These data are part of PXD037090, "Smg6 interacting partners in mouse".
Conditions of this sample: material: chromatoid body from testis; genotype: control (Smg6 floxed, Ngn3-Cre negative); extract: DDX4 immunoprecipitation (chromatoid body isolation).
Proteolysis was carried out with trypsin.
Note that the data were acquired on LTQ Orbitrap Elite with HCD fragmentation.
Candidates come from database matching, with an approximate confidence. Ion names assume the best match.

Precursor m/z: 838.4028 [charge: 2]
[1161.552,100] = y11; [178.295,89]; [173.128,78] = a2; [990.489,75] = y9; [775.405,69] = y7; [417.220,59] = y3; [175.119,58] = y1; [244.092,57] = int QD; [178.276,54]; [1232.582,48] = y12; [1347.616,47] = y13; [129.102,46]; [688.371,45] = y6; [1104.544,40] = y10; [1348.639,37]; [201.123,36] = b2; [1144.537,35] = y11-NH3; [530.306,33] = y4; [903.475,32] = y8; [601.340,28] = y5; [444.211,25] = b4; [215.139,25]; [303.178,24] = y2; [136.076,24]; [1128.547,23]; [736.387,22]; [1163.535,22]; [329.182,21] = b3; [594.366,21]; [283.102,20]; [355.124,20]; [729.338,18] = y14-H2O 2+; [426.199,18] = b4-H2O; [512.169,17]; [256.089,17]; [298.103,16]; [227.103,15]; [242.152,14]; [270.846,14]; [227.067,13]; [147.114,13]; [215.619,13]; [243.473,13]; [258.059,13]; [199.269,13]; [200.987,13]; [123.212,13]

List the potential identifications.
SLQDAGNSQSSALNQR
Confidence: firm

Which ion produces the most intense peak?
Peak at m/z 1161.552, assigned y11: the last 11 residues (GNSQSSALNQR), charge 1+.

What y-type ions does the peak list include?
y1, y2, y3, y4, y5, y6, y7, y8, y9, y10, y11, y12 and y13.

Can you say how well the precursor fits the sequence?
The m/z should be 838.4033 in theory, so the error is -0.7 ppm.